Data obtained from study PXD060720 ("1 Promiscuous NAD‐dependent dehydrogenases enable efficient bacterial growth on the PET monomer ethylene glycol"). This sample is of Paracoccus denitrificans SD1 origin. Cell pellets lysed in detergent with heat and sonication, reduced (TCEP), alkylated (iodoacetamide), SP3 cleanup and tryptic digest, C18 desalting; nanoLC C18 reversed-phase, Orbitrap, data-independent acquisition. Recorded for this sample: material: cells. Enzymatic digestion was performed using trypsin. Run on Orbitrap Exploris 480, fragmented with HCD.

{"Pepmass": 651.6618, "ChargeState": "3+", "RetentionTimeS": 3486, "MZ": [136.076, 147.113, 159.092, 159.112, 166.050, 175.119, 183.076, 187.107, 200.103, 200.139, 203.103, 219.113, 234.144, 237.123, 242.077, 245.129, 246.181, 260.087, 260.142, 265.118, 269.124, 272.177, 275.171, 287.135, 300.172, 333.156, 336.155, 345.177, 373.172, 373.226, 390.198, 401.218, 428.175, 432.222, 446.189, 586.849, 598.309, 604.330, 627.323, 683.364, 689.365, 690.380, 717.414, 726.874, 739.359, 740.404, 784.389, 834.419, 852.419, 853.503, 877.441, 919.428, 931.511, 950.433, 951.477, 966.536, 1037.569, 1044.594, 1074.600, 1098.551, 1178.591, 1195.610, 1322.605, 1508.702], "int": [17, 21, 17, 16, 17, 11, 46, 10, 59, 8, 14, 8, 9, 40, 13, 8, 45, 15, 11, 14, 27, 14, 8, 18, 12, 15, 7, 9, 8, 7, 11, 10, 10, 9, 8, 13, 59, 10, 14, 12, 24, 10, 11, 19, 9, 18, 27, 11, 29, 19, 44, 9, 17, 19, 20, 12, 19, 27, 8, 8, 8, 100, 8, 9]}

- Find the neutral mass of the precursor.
  1951.964 Da, where the mass equals 3 times (m/z − 1.00728).

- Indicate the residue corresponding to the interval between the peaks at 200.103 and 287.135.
  The gap is 87.032, which matches serine (S), residue mass 87.032.

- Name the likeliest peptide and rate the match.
  AQSVDSGLPFVYGRDDVK
Confidence in the match: 99%

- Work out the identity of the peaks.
  Y immonium (136.076); y1 (147.113); internal-SV-CO (159.112); b2-NH3 (183.076); internal-SV (187.107); b2 (200.103); internal-DSG-H2O (242.077); internal-PF (245.129); y2 (246.181); internal-DSG (260.087); b3-H2O (269.124); b3 (287.135); internal-DSGL (373.172); y10++ (598.309); y12++ (683.364); y6 (689.365); y13++ (726.874); y14++ (784.389); y7-H2O (834.419); y7 (852.419); y16++ (877.441); y8 (951.477); y9 (1098.551); y10-NH3 (1178.591); y10 (1195.610)

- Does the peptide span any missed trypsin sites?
  Cleavage was missed after R14, for a total of 1.

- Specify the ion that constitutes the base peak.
  The peak at m/z 1195.610 is y10: the last 10 residues (PFVYGRDDVK), charge 1+.

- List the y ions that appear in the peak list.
  y1, y2, y6, y7, y8, y9, y10, y12, y13, y14 and y16.

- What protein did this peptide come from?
  3-hydroxy-D-aspartate aldolase (bhcC, A1B8Z1), residues 308 to 325.